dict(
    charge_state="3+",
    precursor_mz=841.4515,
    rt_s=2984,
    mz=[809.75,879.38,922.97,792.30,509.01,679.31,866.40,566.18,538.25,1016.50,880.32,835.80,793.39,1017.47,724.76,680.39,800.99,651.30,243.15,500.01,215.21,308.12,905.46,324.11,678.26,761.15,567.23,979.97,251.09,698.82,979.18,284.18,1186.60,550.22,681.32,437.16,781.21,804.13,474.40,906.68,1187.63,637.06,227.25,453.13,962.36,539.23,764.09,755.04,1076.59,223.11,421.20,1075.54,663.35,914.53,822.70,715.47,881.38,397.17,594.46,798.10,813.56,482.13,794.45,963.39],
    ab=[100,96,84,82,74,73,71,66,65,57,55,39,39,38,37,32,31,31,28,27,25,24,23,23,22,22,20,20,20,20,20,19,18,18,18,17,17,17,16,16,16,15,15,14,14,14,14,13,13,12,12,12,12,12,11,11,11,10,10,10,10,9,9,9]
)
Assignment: IEEGHLLIGLSSSGLHSNGFSLVR, probability 99%
Modifications: none | Monoisotopic mass: 2521.3289 Da | Intensity explained: 63% | Bonds covered: 11 of 23 | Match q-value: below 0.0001 | From protein: Phosphoribosylformylglycinamidine cyclo-ligase (purM, P12043) | Residues: 172-195 | Taxon: Bacillus subtilis | Precursor neutral mass: 2521.333 Da
Peak annotations: 678.26 y6+, 879.38 y8+ +SN, 1016.50 y9+ +H, 1186.60 y11+ +GL, 724.76 y14++ +SSS, 809.75 y16++ +GL, 979.18 y19++ +LLI, 698.82 y20+++ +H, 243.15 b2+ +IE, 566.18 b5+ +EGH, 679.31 b6+ +L, 905.46 b8+ +LI, 453.13 b8++, 962.36 b9+ +G, 1075.54 b10+ +L, 538.25 b10++, 822.70 b16++, 715.47 y14-H2O++, 813.56 b16-H2O++, 651.30 a6+, 397.17 b7++ or y7++, 792.30 y7+ or b7+, 866.40 y17++ or b17++, 922.97 b18++ or y18++, 567.23 b5+ isotope, 680.39 b6+ isotope, 880.32 y8+ isotope, 963.39 b9+ isotope, 1017.47 y9+ isotope, 1187.63 y11+ isotope

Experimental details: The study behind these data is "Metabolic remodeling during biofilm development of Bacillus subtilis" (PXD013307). The specimen is from Bacillus subtilis subsp. subtilis NCIB 3610 = ATCC 6051 = DSM 10. Sample details: strain: NCIB 3610; material: pellicle biofilm cells; time: 28 h. Enzyme used for proteolysis: trypsin. Fragmented by HCD. Fragment tolerance: 0.5 m/z.